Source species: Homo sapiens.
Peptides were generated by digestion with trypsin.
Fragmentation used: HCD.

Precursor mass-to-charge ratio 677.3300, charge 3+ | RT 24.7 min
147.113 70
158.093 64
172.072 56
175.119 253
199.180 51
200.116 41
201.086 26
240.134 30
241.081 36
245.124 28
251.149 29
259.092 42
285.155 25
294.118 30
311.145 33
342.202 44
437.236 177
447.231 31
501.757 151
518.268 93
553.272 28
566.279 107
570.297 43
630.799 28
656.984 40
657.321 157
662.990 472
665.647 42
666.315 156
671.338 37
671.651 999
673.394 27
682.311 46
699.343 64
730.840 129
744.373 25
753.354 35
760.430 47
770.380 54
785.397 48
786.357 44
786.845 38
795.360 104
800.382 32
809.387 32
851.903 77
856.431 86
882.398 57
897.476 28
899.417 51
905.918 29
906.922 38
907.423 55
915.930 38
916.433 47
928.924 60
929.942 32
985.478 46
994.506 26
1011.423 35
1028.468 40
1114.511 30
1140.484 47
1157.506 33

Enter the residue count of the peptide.
The peptide has 17 residues.

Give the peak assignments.
158.093: y1-NH3, 175.119: y1, 200.116: b1, 201.086: int EA, 241.081: int EE-H2O, 245.124: y2-NH3, 259.092: int EE, 311.145: b2-NH3, 437.236: y8 2+, 447.231: y4, 501.757: y9 2+, 518.268: y5, 553.272: b4-NH3, 566.279: y10 2+, 570.297: b4, 630.799: y11 2+, 666.315: y12 2+, 671.651: prec-NH3 3+, 682.311: b5-NH3, 699.343: b5, 730.840: y13 2+, 753.354: b6-NH3, 770.380: b6, 785.397: y7-NH3, 786.357: y14-H2O 2+, 786.845: y14-NH3 2+, 795.360: y14 2+, 851.903: y15 2+, 856.431: y8-NH3, 882.398: b7-NH3, 899.417: b7, 906.922: y16-H2O 2+, 907.423: y16-NH3 2+, 915.930: y16 2+, 916.433: y16 2+ 13C, 985.478: y9-NH3, 1028.468: b8, 1140.484: b9-NH3, 1157.506: b9

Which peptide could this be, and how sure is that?
[+43.0058]-RQLEEAEEEAQRANASR
Match confidence: very high, 99%